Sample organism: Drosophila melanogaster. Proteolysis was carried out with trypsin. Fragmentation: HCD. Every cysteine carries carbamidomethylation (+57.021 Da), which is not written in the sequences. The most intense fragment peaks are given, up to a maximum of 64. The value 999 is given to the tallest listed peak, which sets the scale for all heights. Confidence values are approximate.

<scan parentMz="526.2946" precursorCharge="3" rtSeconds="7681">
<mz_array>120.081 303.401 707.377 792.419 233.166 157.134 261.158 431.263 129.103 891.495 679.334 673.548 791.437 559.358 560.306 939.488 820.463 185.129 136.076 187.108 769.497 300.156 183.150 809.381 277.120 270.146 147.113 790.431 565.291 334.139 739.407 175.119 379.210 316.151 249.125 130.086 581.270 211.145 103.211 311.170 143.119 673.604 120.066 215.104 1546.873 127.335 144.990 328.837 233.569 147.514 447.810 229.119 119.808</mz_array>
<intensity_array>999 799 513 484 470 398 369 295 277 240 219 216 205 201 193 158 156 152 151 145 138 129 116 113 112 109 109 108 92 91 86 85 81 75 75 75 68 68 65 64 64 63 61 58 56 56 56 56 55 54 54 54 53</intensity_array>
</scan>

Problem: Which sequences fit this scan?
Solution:
1) ALDVTSVAIFEGINK (confidence 99%)

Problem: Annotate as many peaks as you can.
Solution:
120.081: immonium F
129.103: y1-H2O
130.086: y1-NH3
147.113: y1
157.134: a2
185.129: b2
187.108: internal SV
215.104: internal DV
229.119: internal LD
249.125: internal FE-CO
261.158: y2
277.120: internal FE
300.156: b3
316.151: internal DVT
334.139: internal FEG
431.263: y4
560.306: y5
707.377: y6
739.407: b8-H2O
820.463: y7
891.495: y8
Likely also present: GHLASDLDPLGILTR [z=3] - y1 175.119, b4 379.210, y5 559.358, b6 581.270, y7 769.497, b8 809.381